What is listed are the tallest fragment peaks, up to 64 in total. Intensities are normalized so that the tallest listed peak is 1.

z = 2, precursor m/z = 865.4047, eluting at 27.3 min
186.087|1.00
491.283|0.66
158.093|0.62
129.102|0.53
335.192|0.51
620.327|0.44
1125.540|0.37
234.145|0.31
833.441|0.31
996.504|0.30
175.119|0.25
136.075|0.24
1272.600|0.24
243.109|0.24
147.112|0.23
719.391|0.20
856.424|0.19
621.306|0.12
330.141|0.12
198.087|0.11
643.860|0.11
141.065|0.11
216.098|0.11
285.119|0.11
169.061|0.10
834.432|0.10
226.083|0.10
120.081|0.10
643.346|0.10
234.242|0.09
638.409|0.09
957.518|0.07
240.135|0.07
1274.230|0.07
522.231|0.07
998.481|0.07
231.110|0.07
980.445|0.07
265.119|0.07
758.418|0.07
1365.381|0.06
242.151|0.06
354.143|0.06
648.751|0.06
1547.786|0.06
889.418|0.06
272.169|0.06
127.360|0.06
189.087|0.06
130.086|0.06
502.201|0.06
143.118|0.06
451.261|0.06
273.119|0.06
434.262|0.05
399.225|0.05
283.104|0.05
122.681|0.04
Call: NAGSQFEYNVEGVTSK 99%
Precursor mass error: -0.4 ppm
Explained intensity: 72%
Bond coverage: 14 of 15
Neutral mass: 1728.795 Da
Order taken from the database: N1-A2
Identified fragments: y1 at 147.112, y2 at 234.145, y3 at 335.192, y4 at 434.262, y5 at 491.283, y6 at 620.327, y7 at 719.391, y8 at 833.441, y9 at 996.504, y10 at 1125.540, y11 at 1272.600, b2 at 186.087, b3 at 243.109, b4 at 330.141, y1-18 at 129.102, y1-17 at 130.086, b2-17 at 169.061, b3-17 at 226.083, a2 at 158.093, int. TS at 189.087, int. SQ-18 at 198.087, int. SQ at 216.098, int. GSQ at 273.119, Imm-F at 120.081, Imm-Y at 136.075

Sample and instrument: Material from Homo sapiens was analysed. The sample: material: lung tissue; clinical group: lung squamous cell carcinoma tumor; method: label-free LC-MS/MS, Q Exactive, basic reversed-phase fractionation; fraction: bRPLC fraction 08. How were the ions fragmented? By HCD.